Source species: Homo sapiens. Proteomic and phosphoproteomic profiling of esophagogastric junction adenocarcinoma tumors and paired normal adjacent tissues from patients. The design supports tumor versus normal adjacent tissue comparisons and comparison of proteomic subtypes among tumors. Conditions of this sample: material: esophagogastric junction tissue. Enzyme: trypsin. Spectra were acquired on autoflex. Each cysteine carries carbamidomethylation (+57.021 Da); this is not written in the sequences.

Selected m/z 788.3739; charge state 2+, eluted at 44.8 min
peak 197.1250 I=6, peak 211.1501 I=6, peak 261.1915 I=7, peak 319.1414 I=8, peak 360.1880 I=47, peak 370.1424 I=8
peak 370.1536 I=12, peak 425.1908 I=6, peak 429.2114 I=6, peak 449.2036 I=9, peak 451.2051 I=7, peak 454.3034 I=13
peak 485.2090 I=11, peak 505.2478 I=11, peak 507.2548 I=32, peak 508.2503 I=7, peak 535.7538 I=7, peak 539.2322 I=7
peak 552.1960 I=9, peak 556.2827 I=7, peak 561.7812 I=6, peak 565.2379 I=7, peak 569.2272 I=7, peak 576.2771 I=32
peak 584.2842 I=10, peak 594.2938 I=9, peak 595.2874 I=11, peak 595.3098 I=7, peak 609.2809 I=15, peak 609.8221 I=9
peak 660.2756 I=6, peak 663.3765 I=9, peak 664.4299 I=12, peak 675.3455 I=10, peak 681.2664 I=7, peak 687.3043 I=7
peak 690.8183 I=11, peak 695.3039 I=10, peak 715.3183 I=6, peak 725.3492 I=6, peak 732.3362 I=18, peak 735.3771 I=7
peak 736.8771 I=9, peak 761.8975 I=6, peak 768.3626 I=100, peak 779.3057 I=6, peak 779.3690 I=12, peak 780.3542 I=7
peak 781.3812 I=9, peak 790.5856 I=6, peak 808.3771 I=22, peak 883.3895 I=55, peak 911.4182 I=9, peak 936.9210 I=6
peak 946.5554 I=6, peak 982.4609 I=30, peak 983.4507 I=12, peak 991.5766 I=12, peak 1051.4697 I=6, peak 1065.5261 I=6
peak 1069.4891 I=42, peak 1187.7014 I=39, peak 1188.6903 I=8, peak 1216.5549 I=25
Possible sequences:
1. [Delta:H(2)C(2)]-LGYFSVDPDSHQGK (good, 85%)
Modifications: an acetaldehyde adduct on the N-terminus
Calculated monoisotopic mass: 1574.7365 Da
Explained intensity: 52%
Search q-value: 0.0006
Taxon: Homo sapiens
Measured neutral mass: 1574.733 Da
Assigned peaks: 197.1250 b(2), 360.1880 b(3), 449.2036 FSVD internal, 507.2548 b(4), 556.2827 y(5), 565.2379 PDSHQ internal, 576.2771 b(5)-18, 594.2938 b(5), 675.3455 b(6)-18, 715.3183 b(13)^2, 768.3626 y(7), 779.3690 parent-18^2, 808.3771 b(7), 883.3895 y(8), 982.4609 y(9), 1051.4697 y(10)-18, 1069.4891 y(10), 1216.5549 y(11)